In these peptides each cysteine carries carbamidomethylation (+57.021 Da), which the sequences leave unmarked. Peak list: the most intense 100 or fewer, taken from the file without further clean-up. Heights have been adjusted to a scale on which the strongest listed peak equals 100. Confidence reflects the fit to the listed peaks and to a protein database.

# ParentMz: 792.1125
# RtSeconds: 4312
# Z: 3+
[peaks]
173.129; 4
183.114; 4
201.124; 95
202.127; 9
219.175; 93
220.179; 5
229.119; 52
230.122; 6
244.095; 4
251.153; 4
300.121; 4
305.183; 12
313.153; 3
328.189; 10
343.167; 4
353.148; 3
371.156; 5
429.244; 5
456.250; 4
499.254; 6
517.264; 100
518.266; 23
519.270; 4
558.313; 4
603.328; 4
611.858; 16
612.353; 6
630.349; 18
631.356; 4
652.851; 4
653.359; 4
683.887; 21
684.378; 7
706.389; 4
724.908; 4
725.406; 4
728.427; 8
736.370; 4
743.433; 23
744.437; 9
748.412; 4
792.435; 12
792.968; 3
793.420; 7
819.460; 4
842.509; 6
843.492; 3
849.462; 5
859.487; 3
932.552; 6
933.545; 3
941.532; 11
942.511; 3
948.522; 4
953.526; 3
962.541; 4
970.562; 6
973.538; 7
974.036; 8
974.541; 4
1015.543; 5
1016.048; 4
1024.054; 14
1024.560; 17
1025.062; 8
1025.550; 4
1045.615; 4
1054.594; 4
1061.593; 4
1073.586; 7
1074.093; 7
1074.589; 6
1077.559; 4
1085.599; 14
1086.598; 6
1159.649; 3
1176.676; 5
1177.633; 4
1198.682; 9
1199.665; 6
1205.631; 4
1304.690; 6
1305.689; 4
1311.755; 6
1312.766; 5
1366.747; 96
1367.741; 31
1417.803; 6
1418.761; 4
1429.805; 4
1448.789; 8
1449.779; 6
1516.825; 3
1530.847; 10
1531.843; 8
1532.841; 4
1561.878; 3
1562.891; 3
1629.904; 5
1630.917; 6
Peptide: DIVTNNGVIHLIDQVLIPDSAK (99%)
Chemical formula: C105H176N28O34 | Theoretical neutral mass: 2373.2904 Da | Mass error: +10.6 ppm | Intensity explained: 53% | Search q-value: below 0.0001 | Species: Homo sapiens | Order not shown by the fragments: D1-I2, G7-V8, P18-D19, S20-K22
Peak annotations: y3 at 305.183 | y5 at 517.264 | y6 at 630.349 | y7 at 743.433 | y8 at 842.509 | y9 at 970.562 | y10 at 1085.599 | y11 at 1198.682 | y12 at 1311.755 | y13 at 1448.789 | y13(2+) at 724.908 | y14 at 1561.878 | y16(2+) at 859.487 | y18(2+) at 973.538 | y19(2+) at 1024.054 | y20(2+) at 1073.586 | b2 at 229.119 | b3 at 328.189 | y5-18 at 499.254 | y7-18 at 725.406 | y9-17 at 953.526 | y19-17(2+) at 1015.543 | a2 at 201.124 | internal DQ at 244.095 | internal IH at 251.153 | internal PDS at 300.121 | internal PDSA at 371.156 | internal IDQV at 456.250 | a2 M+1 at 202.127 | b2 M+1 at 230.122 | y5 M+1 at 518.266 | y5 M+2 at 519.270 | y6 M+1 at 631.356 | y7 M+1 at 744.437 | y18(2+) M+1 at 974.036 | y18(2+) M+2 at 974.541 | y19-17(2+) M+1 at 1016.048 | y19(2+) M+1 at 1024.560 | y19(2+) M+2 at 1025.062 | y20(2+) M+1 at 1074.093 | y20(2+) M+2 at 1074.589 | y10 M+1 at 1086.598 | y12 M+1 at 1312.766 | y14 M+1 at 1562.891

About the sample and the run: Species sampled: Homo sapiens. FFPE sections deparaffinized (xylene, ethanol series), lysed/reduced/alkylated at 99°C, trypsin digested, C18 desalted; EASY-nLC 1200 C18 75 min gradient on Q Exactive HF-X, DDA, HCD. The sample: material: kidney biopsy, formalin-fixed paraffin-embedded; clinical group: focal segmental glomerulosclerosis (children). The proteins underwent trypsin digestion. Fragmented by HCD.